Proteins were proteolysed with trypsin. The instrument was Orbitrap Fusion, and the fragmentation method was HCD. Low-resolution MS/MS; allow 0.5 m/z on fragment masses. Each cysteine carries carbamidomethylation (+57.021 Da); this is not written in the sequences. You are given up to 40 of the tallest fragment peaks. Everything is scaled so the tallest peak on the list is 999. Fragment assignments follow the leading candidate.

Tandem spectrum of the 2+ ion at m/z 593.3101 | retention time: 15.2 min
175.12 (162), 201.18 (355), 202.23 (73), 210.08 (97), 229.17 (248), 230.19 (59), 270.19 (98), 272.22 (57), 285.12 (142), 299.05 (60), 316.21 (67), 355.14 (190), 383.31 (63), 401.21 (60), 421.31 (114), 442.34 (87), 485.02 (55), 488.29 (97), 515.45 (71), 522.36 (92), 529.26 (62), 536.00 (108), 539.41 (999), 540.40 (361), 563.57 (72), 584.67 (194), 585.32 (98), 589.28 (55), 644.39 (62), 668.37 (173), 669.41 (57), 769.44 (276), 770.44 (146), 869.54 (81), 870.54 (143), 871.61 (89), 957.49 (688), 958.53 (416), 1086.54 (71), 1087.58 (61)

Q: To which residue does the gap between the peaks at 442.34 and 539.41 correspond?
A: The residue matching the gap of 97.07 is proline (P), residue mass 97.05.

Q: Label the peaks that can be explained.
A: y1+ +R = 175.12; y4+ +PAV = 442.34; y5+ +P = 539.41; y5++ = 270.19; y6+ +E = 668.37; y7+ +T = 769.44; y8+ +T = 870.54; y9+ +S = 957.49; y10+ +E = 1086.54; b2+ +VE = 229.17; b3+ +S = 316.21; y5-NH3+ = 522.36; a2+ = 201.18; precursor-H2O++ = 584.67; y5+ iso1 = 540.40; y6+ iso1 = 669.41; y7+ iso1 = 770.44; y8+ iso1 = 871.61; y9+ iso1 = 958.53; y10+ iso1 = 1087.58

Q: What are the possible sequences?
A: VESTTEPPAVR - 0.99

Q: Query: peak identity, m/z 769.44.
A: The ion at m/z 769.44 is y7+, corresponding to the last 7 residues (TEPPAVR), charge 1+.

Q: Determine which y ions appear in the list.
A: y1, y4, y5, y6, y7, y8, y9 and y10.

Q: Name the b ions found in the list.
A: b2 and b3.